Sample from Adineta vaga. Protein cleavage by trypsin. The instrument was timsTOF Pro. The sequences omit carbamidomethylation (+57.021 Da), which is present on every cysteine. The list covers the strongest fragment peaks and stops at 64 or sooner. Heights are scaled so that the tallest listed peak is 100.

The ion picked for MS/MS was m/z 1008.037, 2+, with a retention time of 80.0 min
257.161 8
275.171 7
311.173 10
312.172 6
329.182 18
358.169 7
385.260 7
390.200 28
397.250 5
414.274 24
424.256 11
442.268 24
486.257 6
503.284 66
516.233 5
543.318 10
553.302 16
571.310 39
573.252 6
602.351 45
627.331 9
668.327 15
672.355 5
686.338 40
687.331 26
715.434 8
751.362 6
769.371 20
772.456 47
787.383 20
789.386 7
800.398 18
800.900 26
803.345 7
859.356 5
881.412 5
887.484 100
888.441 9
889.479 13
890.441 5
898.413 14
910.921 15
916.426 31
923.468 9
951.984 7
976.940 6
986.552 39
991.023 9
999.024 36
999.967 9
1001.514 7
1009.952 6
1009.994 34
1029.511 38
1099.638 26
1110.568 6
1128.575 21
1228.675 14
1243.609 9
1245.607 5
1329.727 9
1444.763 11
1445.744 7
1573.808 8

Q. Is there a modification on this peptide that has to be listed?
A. The answer is no.

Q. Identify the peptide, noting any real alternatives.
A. LGGTIEDTELVDGLVLDQK
P(correct): 99%

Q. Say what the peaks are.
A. 257.16 [y2-H2O], 275.17 [y2], 311.17 [b4-H2O], 329.18 [b4], 390.20 [y3], 414.27 [a5], 424.26 [b5-H2O], 442.27 [b5], 486.26 [y4-NH3], 503.28 [y4], 543.32 [a6], 553.30 [b6-H2O], 571.31 [b6], 602.35 [y5], 668.33 [b7-H2O], 686.34 [b7], 715.43 [y6], 769.37 [b8-H2O], 772.46 [y7], 787.38 [b8], 887.48 [y8], 898.41 [b9-H2O], 916.43 [b9], 986.55 [y9], 999.02 [precursor-H2O(2+)], 1001.51 [a10], 1029.51 [b10], 1099.64 [y10], 1110.57 [b11-H2O], 1128.58 [b11], 1228.68 [y11], 1243.61 [b12], 1329.73 [y12], 1444.76 [y13], 1573.81 [y14]

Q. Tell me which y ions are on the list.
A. y2, y3, y4, y5, y6, y7, y8, y9, y10, y11, y12, y13 and y14.